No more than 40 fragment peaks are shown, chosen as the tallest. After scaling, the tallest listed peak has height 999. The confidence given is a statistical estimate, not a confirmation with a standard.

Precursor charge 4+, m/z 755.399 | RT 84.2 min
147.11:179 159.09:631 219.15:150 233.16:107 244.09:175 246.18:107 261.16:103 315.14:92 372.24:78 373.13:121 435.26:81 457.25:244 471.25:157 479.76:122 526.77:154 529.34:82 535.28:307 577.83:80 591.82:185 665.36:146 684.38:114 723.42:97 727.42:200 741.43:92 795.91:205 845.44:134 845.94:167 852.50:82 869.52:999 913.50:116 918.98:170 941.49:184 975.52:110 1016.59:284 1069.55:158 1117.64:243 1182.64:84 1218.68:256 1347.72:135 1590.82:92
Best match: KSRPSQAWQLFVNEETTFPSRPSVVK
How sure: 99%
Next best: none found
Modified residues: none; Molecular formula: C136H212N38O40; Theoretical neutral mass: 3017.5723 Da; Bonds covered: 15 of 25; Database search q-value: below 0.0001; Source protein: Polymeric immunoglobulin receptor (PIGR, A0A9L0T780); Location: 434-459; Protein's organism: Equus caballus; Measured neutral mass: 3017.567 Da; Order not fixed by the main ion series: K1-R3, P4-Q6, A7-W8, N13-E14, P19-R21, P22-V24
Marked peaks: 147.11 is y1+, 159.09 is Imm-W, 233.16 is int(LF-CO), 244.09 is int(NE), 246.18 is y2+, 261.16 is int(LF), 315.14 is int(WQ), 372.24 is b3+, 373.13 is int(NEE), 435.26 is y8++, 471.25 is b8++, 526.77 is b9-NH3++, 529.34 is y5+, 535.28 is b9++, 591.82 is b10++, 665.36 is b11++, 684.38 is b6+, 795.91 is y14++, 845.44 is y15++, 845.94 is y15++ isotope, 852.50 is y8-NH3+, 869.52 is y8+, 913.50 is a8+, 918.98 is y16++, 941.49 is b8+, 975.52 is y17++, 1016.59 is y9+, 1069.55 is b9+, 1117.64 is y10+, 1182.64 is b10+, 1218.68 is y11+, 1347.72 is y12+, 1590.82 is y14+

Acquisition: The biological source of the sample is Equus caballus. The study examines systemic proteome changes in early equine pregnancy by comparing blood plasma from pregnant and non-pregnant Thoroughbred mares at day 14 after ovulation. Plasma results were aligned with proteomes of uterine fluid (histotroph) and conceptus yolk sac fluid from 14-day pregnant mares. Plasma lysed in Na2CO3 with inhibitors, sonicated, urea/thiourea denatured, reduced (DTT), alkylated (iodoacetamide), Lys-C/trypsin digested, lipids precipitated with formic acid, desalted; processed in batches of 12; LC-MS/MS on Orbitrap (Exactive Plus / Exploris 480). The proteins were cleaved with trypsin. The technique used to fragment the peptides was HCD.